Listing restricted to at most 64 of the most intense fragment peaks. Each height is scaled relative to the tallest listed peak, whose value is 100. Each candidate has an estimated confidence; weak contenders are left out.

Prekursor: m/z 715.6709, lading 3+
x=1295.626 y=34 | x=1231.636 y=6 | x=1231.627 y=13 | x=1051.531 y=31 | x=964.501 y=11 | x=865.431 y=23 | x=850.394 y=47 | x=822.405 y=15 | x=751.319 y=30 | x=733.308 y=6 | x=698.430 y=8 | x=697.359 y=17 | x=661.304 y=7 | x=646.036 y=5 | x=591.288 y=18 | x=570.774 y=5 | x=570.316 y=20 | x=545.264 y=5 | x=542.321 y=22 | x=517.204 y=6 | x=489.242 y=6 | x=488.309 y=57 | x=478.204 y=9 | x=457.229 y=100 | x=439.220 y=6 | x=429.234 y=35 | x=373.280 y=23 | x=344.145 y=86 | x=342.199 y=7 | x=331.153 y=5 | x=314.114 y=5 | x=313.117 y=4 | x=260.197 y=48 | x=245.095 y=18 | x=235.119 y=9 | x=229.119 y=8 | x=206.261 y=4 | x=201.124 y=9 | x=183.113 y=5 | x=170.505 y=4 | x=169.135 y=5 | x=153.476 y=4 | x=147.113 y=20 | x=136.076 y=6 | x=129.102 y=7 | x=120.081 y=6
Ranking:
#1 HPNEIC(+57.02)VPM(+15.99)SVEFEEIAK (prob. 0.60)
#2 HPNEIC(+57.02)VPM(+15.99)SVEFEELAK (prob. 0.35)
Observed mass: 2143.991 Da
Fragment matches (first sequence): 120.081 imm F; 129.102 y1-H2O; 147.113 y1; 201.124 y2-NH3; 235.119 b2; 331.153 b3-H2O; 478.204 b4; 517.204 int. NEIC(+57.02); 591.288 b5; 733.308 b6-H2O; 751.319 b6; 850.394 b7; 865.431 y7; 964.501 y8; 1051.531 y9; 1231.627 y11-CH4SO; 1295.626 y11

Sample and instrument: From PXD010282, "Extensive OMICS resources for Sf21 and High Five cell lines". The study covers Spodoptera frugiperda and Trichoplusia ni. Conditions of this sample: strain: High Five; material: cells; extract: tryptic peptides, high pH reversed-phase prefractionated; method: MaxQuant Andromeda peak list, HCD FTMS. Enzyme: trypsin. Fragments with a clear isotope pattern were recalculated as singly charged ions.